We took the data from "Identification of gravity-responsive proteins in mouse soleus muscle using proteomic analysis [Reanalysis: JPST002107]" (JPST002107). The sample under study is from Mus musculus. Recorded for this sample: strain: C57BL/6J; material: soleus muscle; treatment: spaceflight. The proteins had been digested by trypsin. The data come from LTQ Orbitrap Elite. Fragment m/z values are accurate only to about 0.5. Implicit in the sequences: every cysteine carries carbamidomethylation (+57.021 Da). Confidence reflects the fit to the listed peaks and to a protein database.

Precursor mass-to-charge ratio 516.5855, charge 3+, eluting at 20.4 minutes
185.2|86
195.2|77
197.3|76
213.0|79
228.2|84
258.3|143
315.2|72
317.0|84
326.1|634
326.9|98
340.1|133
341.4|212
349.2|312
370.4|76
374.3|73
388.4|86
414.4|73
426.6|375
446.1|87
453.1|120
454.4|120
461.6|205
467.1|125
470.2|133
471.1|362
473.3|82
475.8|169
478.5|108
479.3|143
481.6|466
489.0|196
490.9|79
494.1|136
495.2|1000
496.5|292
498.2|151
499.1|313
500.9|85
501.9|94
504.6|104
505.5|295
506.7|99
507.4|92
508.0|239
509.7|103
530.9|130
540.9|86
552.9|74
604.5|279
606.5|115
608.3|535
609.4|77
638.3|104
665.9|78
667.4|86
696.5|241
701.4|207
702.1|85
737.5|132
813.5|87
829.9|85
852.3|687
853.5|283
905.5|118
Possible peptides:
- KVLGNPSN[+0.9840]EEM[+15.9949]NAK (95%)
Mods: deamidation on N8 and oxidation on M11
Chemical formula: C63H106N18O25S
Intensity explained: 36%
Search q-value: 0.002
Protein's organism: Mus musculus
Residues whose order the peaks leave open: K1-V2, G4-P6, M11-N12, A13-K14
Assigned peaks: y4 at 479.3, y5 at 608.3, y6 at 737.5, y7 at 852.3, y7++ at 426.6, y8++ at 470.2, y11++ at 604.5, b2 at 228.2, b3 at 341.4, b7 at 696.5, b7++ at 349.2, b9++ at 471.1, b12++ at 665.9, y3-NH3 at 315.2, a4 at 370.4, b13++ or y13-H2O++ at 701.4, y7 isotope at 853.5